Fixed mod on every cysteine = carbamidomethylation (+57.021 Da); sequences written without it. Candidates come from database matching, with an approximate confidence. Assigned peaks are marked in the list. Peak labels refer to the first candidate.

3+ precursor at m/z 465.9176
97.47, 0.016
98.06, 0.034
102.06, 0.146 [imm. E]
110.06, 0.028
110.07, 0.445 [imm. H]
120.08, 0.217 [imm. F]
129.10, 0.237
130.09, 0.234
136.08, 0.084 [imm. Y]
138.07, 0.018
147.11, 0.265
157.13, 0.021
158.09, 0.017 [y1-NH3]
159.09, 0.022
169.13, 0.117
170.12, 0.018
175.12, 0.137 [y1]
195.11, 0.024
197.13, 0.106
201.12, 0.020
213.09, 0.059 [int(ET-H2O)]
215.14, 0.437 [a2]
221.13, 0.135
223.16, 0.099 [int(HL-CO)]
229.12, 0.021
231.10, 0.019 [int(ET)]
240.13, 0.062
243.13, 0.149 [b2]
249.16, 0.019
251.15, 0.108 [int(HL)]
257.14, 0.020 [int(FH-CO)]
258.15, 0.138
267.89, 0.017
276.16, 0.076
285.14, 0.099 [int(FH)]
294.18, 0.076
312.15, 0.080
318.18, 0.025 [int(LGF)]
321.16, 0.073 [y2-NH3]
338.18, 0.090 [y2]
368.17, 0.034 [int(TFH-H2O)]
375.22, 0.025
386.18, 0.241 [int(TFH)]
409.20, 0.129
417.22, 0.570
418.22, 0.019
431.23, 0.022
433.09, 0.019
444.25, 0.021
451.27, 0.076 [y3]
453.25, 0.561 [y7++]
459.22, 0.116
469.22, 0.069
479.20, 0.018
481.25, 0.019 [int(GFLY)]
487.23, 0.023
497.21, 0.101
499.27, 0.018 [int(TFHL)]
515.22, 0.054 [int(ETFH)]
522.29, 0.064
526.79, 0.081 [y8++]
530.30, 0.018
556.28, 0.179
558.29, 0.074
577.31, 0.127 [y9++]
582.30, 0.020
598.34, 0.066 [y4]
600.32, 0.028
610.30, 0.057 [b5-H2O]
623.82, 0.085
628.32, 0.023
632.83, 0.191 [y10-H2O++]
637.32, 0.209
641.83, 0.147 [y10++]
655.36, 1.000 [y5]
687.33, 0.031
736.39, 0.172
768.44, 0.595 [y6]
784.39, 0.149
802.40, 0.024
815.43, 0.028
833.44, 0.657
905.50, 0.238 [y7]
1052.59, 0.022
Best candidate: LETFHLGFLYR
Confidence: secure
Calculated monoisotopic mass: 1394.7347 Da; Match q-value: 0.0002; Residues whose order the peaks leave open: none

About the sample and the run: Organism(s): Methylocystis hydrogenophila. Conditions of this sample: strain: SC2; material: cells. The protease here was trypsin. Spectra from Q Exactive.